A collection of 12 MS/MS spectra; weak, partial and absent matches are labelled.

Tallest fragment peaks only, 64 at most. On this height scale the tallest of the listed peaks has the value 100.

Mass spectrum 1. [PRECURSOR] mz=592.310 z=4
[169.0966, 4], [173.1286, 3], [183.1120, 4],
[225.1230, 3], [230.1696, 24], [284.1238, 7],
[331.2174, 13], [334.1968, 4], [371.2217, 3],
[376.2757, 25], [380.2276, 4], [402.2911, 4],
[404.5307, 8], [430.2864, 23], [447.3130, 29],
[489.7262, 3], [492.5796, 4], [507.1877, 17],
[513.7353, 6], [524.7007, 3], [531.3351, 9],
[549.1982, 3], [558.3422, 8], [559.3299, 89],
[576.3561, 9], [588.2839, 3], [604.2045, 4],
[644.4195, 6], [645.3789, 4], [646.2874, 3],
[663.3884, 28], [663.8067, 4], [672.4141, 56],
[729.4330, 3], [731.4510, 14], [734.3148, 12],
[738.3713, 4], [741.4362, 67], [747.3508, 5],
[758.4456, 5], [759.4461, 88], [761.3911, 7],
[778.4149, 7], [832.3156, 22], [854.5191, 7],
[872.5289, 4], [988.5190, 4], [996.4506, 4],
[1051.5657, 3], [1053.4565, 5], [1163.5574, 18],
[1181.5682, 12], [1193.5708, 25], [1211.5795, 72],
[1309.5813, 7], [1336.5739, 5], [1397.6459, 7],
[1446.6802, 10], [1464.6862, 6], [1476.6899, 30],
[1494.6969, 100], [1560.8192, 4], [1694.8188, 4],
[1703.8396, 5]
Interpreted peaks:
376.28 → y1 +K(+229.16)
447.31 → y2 +A
576.36 → y3 +E
663.39 → y4 +S
778.41 → y5 +D
663.81 → y10^2
1397.65 → y11 +A
1494.70 → y12 +P
1694.82 → y14 +SI
331.22 → b1 +(+229.16)-T
430.29 → b2 +V
559.33 → b3 +E
672.41 → b4 +L
759.45 → b5 +S
872.53 → b6 +I
1703.84 → b14
558.34 → y3-18
645.38 → y4-18
761.39 → y5-17
988.52 → y7-17
1309.58 → y10-17
1476.69 → y12-18
741.44 → b5-18
854.52 → b6-18
402.29 → a2
531.34 → a3
644.42 → a4
731.45 → a5
169.10 → int PA
604.20 → int PAD(+37.95)PAN
230.17 → tag ion
Top hit: (+229.16)-TVELSIPADPANLDSEAK(+229.16) + a calcium ion in place of two protons (+37.947 Da) (site open) (confidence 90%)
Neutral mass: 2365.211 Da

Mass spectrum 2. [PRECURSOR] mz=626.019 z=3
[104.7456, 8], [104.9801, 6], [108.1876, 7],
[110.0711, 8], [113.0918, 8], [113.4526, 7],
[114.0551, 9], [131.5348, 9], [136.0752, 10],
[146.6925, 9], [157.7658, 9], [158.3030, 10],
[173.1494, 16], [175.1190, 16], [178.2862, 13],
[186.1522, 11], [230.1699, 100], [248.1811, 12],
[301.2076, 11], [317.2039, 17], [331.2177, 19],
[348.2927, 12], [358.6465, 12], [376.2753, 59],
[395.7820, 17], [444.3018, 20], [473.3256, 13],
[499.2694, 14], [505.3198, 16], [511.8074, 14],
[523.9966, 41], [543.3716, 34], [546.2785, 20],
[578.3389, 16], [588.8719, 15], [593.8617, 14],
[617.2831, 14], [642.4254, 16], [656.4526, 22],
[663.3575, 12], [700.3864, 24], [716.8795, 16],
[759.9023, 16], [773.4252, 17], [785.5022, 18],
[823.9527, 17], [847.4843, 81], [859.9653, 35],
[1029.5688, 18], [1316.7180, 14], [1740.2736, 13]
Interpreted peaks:
376.28 → y1 +K(+229.16)
505.32 → y2 +E
847.48 → y5 +GRE
546.28 → y7^2 +EN(+0.98)
716.88 → y10^2 +VIE
773.43 → y11^2 +I
331.22 → b1 +(+229.16)-T
444.30 → b2 +I
543.37 → b3 +V
656.45 → b4 +I
785.50 → b5 +E
1029.57 → b7 +EN(+0.98)
230.17 → tag ion
Top hit: (+229.16)-TIVIEEN(+0.98)GREEK(+229.16) (confidence 99%)
Bond coverage: 8 of 11; Neutral mass: 1875.035 Da

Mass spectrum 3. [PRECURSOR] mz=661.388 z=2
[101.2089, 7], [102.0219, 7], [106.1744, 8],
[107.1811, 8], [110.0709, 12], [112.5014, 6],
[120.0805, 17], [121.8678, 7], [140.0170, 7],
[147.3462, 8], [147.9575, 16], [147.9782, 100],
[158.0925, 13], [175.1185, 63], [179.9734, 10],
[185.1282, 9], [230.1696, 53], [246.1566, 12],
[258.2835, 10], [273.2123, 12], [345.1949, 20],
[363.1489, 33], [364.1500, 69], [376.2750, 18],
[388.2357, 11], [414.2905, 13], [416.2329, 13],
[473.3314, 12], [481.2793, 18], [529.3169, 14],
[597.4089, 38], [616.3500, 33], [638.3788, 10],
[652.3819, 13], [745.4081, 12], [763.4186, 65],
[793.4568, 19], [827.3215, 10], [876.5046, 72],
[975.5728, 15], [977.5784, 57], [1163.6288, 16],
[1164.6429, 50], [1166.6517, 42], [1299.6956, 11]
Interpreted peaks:
175.12 → y1 +R
246.16 → y2 +A
793.46 → y7
977.58 → y9 +AL
345.19 → b1 +(+229.16)-D
416.23 → b2 +A
529.32 → b3 +L
616.35 → b4 +S
763.42 → b5 +F
876.50 → b6 +L
975.57 → b7 +V
158.09 → y1-17
745.41 → b5-18
388.24 → a2
652.38 → precursor-18^2
185.13 → int AL
120.08 → immonium F
230.17 → tag ion
Top hit: (+229.16)-DALSFLVTAR (confidence 99%)
Bond coverage: 9 of 9; Neutral mass: 1320.761 Da

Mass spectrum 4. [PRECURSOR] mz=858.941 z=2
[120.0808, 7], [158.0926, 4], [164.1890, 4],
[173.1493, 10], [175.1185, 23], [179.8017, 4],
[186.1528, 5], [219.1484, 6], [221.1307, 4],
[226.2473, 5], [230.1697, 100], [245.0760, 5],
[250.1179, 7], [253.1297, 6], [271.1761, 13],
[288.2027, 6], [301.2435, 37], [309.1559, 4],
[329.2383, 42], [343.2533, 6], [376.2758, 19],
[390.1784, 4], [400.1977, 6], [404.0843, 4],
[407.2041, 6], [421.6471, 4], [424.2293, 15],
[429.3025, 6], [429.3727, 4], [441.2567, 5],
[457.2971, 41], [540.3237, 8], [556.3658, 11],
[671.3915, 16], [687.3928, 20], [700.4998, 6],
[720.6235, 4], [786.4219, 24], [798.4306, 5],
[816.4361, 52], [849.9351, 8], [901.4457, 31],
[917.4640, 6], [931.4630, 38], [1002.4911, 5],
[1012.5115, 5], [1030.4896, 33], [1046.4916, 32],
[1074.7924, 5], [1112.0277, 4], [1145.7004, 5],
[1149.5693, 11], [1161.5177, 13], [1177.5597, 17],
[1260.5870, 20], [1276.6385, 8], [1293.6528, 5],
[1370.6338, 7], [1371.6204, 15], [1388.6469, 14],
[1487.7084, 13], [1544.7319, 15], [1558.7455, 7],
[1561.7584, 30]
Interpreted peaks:
175.12 → y1 +R
288.20 → y2 +L
441.26 → y3 +H(+15.99)
540.32 → y4 +V
687.39 → y5 +F
816.44 → y6 +E
931.46 → y7 +D
1046.49 → y8 +D
1161.52 → y9 +D
1260.59 → y10 +V
1388.65 → y11 +Q
329.24 → b1 +(+229.16)-V
457.30 → b2 +Q
556.37 → b3 +V
671.39 → b4 +D
786.42 → b5 +D
901.45 → b6 +D
1030.49 → b7 +E
1177.56 → b8 +F
158.09 → y1-17
271.18 → y2-17
424.23 → y3-17
798.43 → y6-18
1370.63 → y11-18
1371.62 → y11-17
301.24 → a1
429.30 → a2
1002.49 → a7
1149.57 → a8
849.94 → precursor-18^2
245.08 → int DE
253.13 → int VH(+15.99)
400.20 → int FVH(+15.99)
120.08 → immonium F
230.17 → tag ion
Top hit: (+229.16)-VQVDDDEFVH(+15.99)LR (confidence 90%)
Bond coverage: 11 of 11; Neutral mass: 1715.867 Da

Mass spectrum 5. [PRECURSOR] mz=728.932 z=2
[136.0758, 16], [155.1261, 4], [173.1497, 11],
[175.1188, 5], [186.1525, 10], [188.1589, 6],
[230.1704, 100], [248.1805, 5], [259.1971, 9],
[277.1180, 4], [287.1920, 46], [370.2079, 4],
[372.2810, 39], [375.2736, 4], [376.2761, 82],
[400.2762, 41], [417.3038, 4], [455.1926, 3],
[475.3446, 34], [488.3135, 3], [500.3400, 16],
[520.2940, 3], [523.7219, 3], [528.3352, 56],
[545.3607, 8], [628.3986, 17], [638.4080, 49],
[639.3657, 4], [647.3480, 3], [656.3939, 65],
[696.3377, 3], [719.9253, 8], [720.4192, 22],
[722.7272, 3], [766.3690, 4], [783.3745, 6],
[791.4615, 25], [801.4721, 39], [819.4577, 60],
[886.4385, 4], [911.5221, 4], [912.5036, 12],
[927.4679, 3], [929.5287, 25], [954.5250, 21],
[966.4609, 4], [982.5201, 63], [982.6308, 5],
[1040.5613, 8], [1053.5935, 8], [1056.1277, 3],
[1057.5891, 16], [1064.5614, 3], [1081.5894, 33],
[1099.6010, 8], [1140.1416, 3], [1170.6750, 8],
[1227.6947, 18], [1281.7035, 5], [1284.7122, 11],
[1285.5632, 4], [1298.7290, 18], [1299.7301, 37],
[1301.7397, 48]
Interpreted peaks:
376.28 → y1 +K(+229.16)
475.34 → y2 +V
638.41 → y3 +Y
801.47 → y4 +Y
929.53 → y5 +Q
1057.59 → y6 +Q
1170.68 → y7 +L
287.19 → b1 +(+229.16)-G
400.28 → b2 +L
528.34 → b3 +Q
656.39 → b4 +Q
819.46 → b5 +Y
982.52 → b6 +Y
1081.59 → b7 +V
912.50 → y5-17
1040.56 → y6-17
639.37 → b4-17
1064.56 → b7-17
259.20 → a1
372.28 → a2
500.34 → a3
628.40 → a4
791.46 → a5
954.53 → a6
1053.59 → a7
719.93 → precursor-18^2
720.42 → precursor-17^2
370.21 → int LQQ
455.19 → int QYY
136.08 → immonium Y
230.17 → tag ion
Top hit: (+229.16)-GLQQYYVK(+229.16) (confidence 99%)
Bond coverage: 7 of 7; Neutral mass: 1455.849 Da

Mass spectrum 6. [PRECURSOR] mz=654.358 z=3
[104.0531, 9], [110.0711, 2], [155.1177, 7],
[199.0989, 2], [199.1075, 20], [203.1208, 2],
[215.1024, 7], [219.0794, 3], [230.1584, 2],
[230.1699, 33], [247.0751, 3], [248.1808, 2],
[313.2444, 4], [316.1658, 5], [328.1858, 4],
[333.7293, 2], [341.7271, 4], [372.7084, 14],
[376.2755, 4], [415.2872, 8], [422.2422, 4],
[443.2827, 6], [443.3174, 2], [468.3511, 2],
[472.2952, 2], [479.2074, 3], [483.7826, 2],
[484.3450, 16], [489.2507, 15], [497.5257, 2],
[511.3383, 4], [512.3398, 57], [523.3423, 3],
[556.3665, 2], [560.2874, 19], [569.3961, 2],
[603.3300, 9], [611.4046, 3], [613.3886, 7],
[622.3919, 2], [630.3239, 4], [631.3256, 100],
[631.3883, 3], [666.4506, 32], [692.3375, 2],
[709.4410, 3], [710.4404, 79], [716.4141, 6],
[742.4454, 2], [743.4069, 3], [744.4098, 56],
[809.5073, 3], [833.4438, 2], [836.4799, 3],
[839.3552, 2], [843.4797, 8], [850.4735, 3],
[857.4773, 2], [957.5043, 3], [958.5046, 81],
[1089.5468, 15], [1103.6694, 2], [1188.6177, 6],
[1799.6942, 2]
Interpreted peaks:
489.25 → b3 +(+229.16)-SGD
560.29 → b4 +A
631.33 → b5 +A
744.41 → b6 +I
843.48 → b7 +V
603.33 → a5
716.41 → a6
512.34 → int PGK(+229.16)
611.40 → int VPGK(+229.16)
104.05 → immonium M
230.17 → tag ion
Top hit: (+229.16)-SGDAAIVNM(+15.99)VPGK(+229.16)PM (confidence 45%) or (+229.16)-SGDAAIVNMVP(+15.99)GK(+229.16)PM (confidence 35%) or something unlisted (confidence 20%)
The site of the modification is ambiguous.
Neutral mass: 1960.052 Da

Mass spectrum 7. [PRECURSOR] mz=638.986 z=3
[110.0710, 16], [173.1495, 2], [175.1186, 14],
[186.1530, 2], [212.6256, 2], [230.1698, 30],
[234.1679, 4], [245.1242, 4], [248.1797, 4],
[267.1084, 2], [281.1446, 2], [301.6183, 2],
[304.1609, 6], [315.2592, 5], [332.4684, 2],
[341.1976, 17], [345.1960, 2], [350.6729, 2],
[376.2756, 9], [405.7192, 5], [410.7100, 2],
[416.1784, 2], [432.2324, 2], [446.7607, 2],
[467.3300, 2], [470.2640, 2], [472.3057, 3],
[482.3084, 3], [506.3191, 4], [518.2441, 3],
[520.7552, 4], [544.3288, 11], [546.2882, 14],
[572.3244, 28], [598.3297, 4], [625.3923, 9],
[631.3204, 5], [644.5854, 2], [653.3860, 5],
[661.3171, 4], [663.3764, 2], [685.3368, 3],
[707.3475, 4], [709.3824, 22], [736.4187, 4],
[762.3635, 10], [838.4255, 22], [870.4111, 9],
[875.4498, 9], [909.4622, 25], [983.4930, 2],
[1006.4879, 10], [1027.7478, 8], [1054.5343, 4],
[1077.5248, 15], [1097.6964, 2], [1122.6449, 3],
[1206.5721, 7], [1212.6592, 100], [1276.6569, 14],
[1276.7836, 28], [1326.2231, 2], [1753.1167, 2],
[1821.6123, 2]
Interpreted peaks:
175.12 → y1 +R
304.16 → y2 +E
546.29 → y4 +LE
661.32 → y5 +D
762.36 → y6 +T
875.45 → y7 +I
1006.49 → y8 +M
1077.52 → y9 +A
1206.57 → y10 +E
572.32 → b2 +(+229.16)-NK(+100.02)
709.38 → b3 +H
838.43 → b4 +E
909.46 → b5 +A
520.76 → b6^2 +M
685.34 → b9^2 +ITD
416.18 → y3-17
410.71 → b4-18^2
544.33 → a2
267.11 → int HE
110.07 → immonium H
230.17 → tag ion
Top hit: (+229.16)-NK(+100.02)HEAMITDLEER (confidence 90%)
Bond coverage: 10 of 12; Neutral mass: 1913.936 Da

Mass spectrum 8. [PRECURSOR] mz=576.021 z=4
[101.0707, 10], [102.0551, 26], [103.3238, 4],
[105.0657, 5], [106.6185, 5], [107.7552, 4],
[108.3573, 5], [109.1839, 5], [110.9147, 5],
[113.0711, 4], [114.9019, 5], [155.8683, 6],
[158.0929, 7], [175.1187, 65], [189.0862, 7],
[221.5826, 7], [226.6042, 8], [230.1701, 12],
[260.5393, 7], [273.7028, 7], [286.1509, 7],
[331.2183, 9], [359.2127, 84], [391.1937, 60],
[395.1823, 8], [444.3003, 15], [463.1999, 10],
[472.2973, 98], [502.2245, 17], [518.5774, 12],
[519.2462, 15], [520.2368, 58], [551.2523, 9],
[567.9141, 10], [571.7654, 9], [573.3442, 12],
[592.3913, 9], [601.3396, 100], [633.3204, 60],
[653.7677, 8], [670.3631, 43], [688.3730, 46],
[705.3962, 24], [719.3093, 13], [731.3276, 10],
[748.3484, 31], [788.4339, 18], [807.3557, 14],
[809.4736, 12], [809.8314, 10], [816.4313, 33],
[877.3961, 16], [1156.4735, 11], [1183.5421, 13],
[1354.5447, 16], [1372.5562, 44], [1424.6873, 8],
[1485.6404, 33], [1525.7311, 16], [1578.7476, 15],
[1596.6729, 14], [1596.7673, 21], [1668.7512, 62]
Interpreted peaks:
175.12 → y1 +R
391.19 → y3 +SE
520.24 → y4 +E
633.32 → y5 +L
748.35 → y6 +D
877.40 → y7 +E
1372.56 → y11
1485.64 → y12 +I
807.36 → y13^2 +Q
359.21 → b1 +(+229.16)-E
472.30 → b2 +L
601.34 → b3 +E
688.37 → b4 +S
816.43 → b5 +Q
1183.54 → b8 +ISE(+37.95)
1424.69 → b10 +LQ
1668.75 → b12 +ED
158.09 → y1-17
286.15 → y2-18
502.22 → y4-18
731.33 → y6-17
551.25 → y9-17^2
1354.54 → y11-18
1596.67 → y13-17
670.36 → b4-18
331.22 → a1
444.30 → a2
573.34 → a3
788.43 → a5
571.77 → precursor-17^4
101.07 → immonium Q
102.06 → immonium E
230.17 → tag ion
Top hit: (+229.16)-ELESQISELQEDLESER with a calcium ion in place of two protons (+37.947 Da) (unlocalised) (confidence 90%)
Neutral mass: 2300.055 Da

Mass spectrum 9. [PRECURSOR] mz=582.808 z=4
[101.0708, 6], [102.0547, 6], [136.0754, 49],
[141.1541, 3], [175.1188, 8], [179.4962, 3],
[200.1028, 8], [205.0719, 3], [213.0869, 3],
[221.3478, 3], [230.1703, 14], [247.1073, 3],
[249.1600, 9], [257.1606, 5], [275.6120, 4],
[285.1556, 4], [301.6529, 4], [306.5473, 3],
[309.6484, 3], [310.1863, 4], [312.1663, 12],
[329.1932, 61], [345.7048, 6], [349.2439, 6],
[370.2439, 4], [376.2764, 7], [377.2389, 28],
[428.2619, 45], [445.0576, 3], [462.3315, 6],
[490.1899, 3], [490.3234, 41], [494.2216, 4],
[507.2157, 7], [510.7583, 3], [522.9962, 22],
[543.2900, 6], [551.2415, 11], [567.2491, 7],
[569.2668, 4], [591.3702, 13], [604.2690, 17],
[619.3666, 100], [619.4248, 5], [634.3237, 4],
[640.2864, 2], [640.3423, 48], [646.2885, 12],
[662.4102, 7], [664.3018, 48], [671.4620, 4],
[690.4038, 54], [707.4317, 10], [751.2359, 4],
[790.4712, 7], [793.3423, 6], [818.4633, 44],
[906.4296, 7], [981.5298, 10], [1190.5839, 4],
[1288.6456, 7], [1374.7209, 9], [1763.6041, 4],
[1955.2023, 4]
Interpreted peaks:
175.12 → y1 +R
329.19 → y3 +PG
428.26 → y4 +V
567.25 → y5 +D(+23.96)
664.30 → y6 +P
793.34 → y7 +E
906.43 → y8 +I
377.24 → b1 +(+229.16)-F
490.32 → b2 +L
619.37 → b3 +E
690.40 → b4 +A
818.46 → b5 +Q
981.53 → b6 +Y
312.17 → y3-17
275.61 → y5-17^2
646.29 → y6-18
349.24 → a1
462.33 → a2
591.37 → a3
662.41 → a4
790.47 → a5
200.10 → int AQ
490.19 → int PD(+23.96)VPG
101.07 → immonium Q
102.05 → immonium E
136.08 → immonium Y
230.17 → tag ion
Top hit: (+229.16)-FLEAQYLTGGLIEPDVPGR with an aluminium ion in place of three protons (+23.958 Da) (unlocalised) (confidence 90%)
Neutral mass: 2327.203 Da

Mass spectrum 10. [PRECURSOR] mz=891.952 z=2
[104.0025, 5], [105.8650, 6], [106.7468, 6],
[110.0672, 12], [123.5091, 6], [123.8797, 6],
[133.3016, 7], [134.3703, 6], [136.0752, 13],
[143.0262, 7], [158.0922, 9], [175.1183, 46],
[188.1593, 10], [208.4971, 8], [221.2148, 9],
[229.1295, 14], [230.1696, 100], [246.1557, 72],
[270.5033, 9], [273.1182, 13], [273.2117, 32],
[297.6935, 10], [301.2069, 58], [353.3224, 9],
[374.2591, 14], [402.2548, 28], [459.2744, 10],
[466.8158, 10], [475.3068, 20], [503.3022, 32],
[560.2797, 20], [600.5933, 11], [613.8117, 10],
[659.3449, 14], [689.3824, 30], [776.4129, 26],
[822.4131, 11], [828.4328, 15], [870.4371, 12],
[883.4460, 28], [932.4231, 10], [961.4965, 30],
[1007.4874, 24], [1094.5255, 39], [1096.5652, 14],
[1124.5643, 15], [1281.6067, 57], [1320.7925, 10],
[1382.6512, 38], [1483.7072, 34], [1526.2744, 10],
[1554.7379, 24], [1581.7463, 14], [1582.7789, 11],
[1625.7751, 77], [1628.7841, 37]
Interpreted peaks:
175.12 → y1 +R
246.16 → y2 +A
560.28 → y6
659.34 → y7 +V
822.41 → y8 +Y
1007.49 → y10 +GQ
1094.53 → y11 +S
301.21 → b1 +(+229.16)-A
402.25 → b2 +T
503.30 → b3 +T
689.38 → b4 +W
776.41 → b5 +S
961.50 → b7 +GQ
1124.56 → b8 +Y
158.09 → y1-17
229.13 → y2-17
273.21 → a1
374.26 → a2
475.31 → a3
1096.57 → a8
883.45 → precursor-17^2
273.12 → int SGQ
136.08 → immonium Y
230.17 → tag ion
Top hit: (+229.16)-ATTWSGQYVGGAEAR (confidence 99%)
Bond coverage: 10 of 14; Neutral mass: 1781.889 Da

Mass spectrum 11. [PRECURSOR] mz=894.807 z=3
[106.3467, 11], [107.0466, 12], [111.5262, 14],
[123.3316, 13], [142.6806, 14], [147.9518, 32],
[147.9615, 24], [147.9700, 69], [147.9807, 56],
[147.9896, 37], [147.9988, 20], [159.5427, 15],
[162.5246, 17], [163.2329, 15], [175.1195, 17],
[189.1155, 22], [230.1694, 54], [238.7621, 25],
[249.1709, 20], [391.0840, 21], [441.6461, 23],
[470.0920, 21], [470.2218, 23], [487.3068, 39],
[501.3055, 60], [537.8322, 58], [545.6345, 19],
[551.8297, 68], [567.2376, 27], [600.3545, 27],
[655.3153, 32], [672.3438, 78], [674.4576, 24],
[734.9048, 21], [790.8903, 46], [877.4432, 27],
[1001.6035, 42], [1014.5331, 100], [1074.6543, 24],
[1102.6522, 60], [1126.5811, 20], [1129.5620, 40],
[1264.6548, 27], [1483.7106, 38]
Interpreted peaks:
175.12 → y1 +R
672.34 → y6
1014.53 → y10
1129.56 → y11 +N(+0.98)
1483.71 → y14 +PEQ
790.89 → y15^2 +P
674.46 → b2 +(+229.16)-SK(+229.16)
1001.60 → b5 +PTE
501.31 → b5^2
1102.65 → b6 +T
551.83 → b6^2
600.35 → b7^2 +P
655.32 → y6-17
1074.65 → a6
567.24 → int PPEQN(+0.98)
230.17 → tag ion
Top hit: (+229.16)-SK(+229.16)PTETPPEQN(+0.98)GTLAPQANSR (confidence 90%)
Bond coverage: 8 of 20; Neutral mass: 2681.399 Da

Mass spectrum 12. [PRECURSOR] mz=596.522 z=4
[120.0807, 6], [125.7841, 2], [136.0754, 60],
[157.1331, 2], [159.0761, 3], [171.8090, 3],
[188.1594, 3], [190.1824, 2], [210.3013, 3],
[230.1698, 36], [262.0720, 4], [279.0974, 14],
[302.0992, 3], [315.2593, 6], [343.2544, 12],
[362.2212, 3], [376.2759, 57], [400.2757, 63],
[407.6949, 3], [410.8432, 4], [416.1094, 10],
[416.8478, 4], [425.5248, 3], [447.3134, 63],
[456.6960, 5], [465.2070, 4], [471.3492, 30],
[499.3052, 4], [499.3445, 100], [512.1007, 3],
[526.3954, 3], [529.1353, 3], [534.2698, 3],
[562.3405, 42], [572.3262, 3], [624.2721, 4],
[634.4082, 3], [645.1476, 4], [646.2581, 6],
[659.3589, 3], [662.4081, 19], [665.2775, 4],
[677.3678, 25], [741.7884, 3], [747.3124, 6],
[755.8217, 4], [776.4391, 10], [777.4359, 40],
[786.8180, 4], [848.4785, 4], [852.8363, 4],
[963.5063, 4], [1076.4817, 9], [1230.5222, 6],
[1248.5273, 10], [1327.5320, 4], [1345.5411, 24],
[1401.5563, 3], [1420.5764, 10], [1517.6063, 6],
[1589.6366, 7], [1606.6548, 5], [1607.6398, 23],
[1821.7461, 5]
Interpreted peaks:
376.28 → y1 +K(+229.16)
447.31 → y2 +A
562.34 → y3 +D
677.37 → y4 +D
776.44 → y5 +V
465.21 → y6^2 +D(+37.95)
1076.48 → y7 +F
1248.53 → y9 +GD
1420.58 → y11 +GD
1606.65 → y13 +AD
343.25 → b1 +(+229.16)-L
400.28 → b2 +G
499.34 → b3 +V
662.41 → b4 +Y
777.44 → b5 +D
848.48 → b6 +A
963.51 → b7 +D
1607.64 → b13
1821.75 → b15 +VD
659.36 → y4-18
456.70 → y6-17^2
1230.52 → y9-18
1345.54 → y10-18
1517.61 → y12-18
1589.64 → b13-18
315.26 → a1
471.35 → a3
279.10 → int YD
302.10 → int DAD
120.08 → immonium F
136.08 → immonium Y
230.17 → tag ion
Top hit: (+229.16)-LGVYDADGDGDFDVDDAK(+229.16), carrying a calcium ion in place of two protons (+37.947 Da) at an undetermined site (confidence 90%)
Neutral mass: 2382.059 Da

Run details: In terms of species, the sample is from Canis lupus familiaris. Proteins were digested with trypsin. These spectra were measured on Orbitrap Fusion Lumos.